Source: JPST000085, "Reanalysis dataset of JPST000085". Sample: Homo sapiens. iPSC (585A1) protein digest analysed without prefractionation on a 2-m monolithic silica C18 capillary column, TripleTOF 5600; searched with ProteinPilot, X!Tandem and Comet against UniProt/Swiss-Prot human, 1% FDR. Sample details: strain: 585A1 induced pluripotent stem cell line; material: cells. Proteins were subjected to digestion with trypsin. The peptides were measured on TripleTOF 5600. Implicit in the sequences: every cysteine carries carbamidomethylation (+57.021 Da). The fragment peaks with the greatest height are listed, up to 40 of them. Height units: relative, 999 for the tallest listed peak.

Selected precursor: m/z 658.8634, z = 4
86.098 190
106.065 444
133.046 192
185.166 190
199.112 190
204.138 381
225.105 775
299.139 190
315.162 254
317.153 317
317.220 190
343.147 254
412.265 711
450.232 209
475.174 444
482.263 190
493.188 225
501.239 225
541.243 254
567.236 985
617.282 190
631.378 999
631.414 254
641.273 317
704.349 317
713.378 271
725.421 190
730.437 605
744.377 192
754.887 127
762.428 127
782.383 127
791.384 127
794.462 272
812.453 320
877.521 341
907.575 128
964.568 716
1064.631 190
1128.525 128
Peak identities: 204.138 = y2, 317.220 = y3, 631.378 = y6, 877.521 = y8, 725.421 = b7, 812.453 = b8, 185.166 = a2, 86.098 = Imm-L/I
Putative peptide: VLQAVVDSLQGGLDSSVSFVSQVLGK
Match confidence: strong, 90%
PTMs: none
Monoisotopic mass: 2631.4119 Da
Taxon: Homo sapiens
Observed mass: 2631.424 Da